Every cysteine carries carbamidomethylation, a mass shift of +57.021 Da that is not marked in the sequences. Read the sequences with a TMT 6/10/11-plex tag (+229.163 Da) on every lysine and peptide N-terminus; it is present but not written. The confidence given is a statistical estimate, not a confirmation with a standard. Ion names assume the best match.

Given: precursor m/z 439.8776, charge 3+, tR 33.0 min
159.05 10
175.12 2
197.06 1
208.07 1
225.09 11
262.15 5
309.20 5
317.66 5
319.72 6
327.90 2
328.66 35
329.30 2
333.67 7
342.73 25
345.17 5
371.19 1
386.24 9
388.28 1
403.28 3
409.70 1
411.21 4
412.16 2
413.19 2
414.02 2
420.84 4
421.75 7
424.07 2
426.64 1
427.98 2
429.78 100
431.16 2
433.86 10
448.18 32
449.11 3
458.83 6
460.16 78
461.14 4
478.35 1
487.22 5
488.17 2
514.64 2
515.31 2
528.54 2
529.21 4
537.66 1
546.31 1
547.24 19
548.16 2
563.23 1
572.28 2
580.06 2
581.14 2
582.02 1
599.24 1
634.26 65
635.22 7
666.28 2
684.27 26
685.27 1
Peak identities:
immonium W 159.05
y3++ 225.09
y2 262.15
y4++ 317.66
b4++ 342.73
b1 345.17
y5++ 386.24
y6++ 429.78
y3-NH3 431.16
precursor-H2O+++ 433.86
y3 448.18
y3 iso1 449.11
b2 460.16
b2 iso1 461.14
y7++ 487.22
b3 547.24
b3 iso1 548.16
y4 634.26
y4 iso1 635.22
b4 684.27
b4 iso1 685.27
First choice: DDSHWWSR [high]
Monoisotopic mass: 1316.6101 Da
Precursor mass error: +0.7 ppm
Cleavages seen: 6 of 7
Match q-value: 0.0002
Protein match: Mitochondrial inner membrane m-AAA protease component AFG3L2 (AFG3L2, Q9Y4W6)
Position in protein: 123-130
Organism: Homo sapiens
Order not fixed by the main ion series: S7-R8

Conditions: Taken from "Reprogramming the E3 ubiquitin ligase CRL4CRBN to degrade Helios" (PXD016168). In terms of species, the sample is from Homo sapiens. The sample: run type: fraction series; strain: Jurkat; material: cells; health: T-cell acute lymphoblastic leukemia cell line; time: 4 hours; tmt channels: vehicle (DMSO) x3, ALV1 1 µM, ALV2 1 µM; fraction: 5. Proteins were digested with trypsin. Tandem mass spectra were obtained on Orbitrap Fusion Lumos by means of CID fragmentation. Low-resolution MS/MS; allow 0.5 m/z on fragment masses.